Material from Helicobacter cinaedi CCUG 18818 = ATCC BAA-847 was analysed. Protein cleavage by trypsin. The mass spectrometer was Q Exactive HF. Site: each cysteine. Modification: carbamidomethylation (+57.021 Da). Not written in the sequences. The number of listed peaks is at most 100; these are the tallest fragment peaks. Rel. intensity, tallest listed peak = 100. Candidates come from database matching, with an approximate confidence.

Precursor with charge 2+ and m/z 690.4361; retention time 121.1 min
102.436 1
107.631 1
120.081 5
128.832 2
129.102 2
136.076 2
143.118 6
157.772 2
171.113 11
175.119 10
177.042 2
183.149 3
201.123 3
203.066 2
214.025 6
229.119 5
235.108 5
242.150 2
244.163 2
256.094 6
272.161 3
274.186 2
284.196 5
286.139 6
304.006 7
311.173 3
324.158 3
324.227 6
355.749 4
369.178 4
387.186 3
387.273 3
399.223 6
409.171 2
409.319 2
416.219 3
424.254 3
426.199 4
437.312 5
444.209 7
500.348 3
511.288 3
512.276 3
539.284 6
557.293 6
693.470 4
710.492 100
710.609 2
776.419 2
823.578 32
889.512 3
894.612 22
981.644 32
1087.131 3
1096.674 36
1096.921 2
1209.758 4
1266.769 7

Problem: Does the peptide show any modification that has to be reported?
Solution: No, none to report.

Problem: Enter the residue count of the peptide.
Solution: A total of 13 residues.

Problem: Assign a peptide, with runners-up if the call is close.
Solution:
1. LGLDSALPIILVR: 0.99

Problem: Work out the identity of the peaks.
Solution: 143.118 (a2), 171.113 (b2), 175.119 (y1), 201.123 (int. LD-CO), 203.066 (int. DS), 229.119 (int. LD), 272.161 (int. SAL), 274.186 (y2), 284.196 (b3), 286.139 (int. GLD), 324.227 (int. LPI), 355.749 (y6++), 387.186 (int. LDSA), 387.273 (y3), 399.223 (b4), 437.312 (int. LPII), 539.284 (b6-H2O), 557.293 (b6), 693.470 (y6-NH3), 710.492 (y6), 823.578 (y7), 894.612 (y8), 981.644 (y9), 1096.674 (y10), 1209.758 (y11), 1266.769 (y12)

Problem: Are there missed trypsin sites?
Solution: No site was missed.